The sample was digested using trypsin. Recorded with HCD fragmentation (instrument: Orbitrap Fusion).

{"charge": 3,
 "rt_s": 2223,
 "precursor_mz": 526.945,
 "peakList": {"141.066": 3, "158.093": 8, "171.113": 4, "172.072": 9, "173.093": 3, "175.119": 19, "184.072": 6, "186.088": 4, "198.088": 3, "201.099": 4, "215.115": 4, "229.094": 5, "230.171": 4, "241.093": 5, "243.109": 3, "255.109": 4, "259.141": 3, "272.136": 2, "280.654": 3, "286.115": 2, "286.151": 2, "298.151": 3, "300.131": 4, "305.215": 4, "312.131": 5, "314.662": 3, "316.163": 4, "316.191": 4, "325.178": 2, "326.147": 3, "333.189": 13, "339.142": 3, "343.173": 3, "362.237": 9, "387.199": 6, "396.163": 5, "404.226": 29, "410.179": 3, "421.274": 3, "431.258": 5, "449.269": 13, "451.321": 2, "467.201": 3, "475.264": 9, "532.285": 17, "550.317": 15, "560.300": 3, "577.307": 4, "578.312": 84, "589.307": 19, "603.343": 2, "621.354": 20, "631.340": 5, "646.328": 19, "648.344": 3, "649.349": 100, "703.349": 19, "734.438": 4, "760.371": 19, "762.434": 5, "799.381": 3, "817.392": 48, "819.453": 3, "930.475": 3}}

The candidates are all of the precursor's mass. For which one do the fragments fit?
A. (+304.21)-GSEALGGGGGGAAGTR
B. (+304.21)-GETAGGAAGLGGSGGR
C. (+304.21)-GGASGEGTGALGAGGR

A
The matched b and y ions number 17 for A, 2 for B and 2 for C.

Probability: 99%
Peak labels:
649.349  b4
578.312  b3
817.392  y11
404.226  y4
621.354  a4
589.307  y7
646.328  y8
175.119  y1
760.371  y10
703.349  y9
532.285  y6
550.317  a3
333.189  y3
449.269  b2
362.237  b1
475.264  y5
172.072  int GGG
158.093  y1-17
387.199  y4-17
431.258  b2-18
631.340  b4-18
762.434  b5
229.094  int GGGG
186.088  int GGA
316.163  y3-17
734.438  a5
171.113  int LG
305.215  whole tag
560.300  b3-18
819.453  b6
259.141  y2-17
930.475  y12
343.173  y9-18^2
799.381  y11-18
243.109  int GGGA
314.662  y8-18^2
421.274  a2
286.151  y7-18^2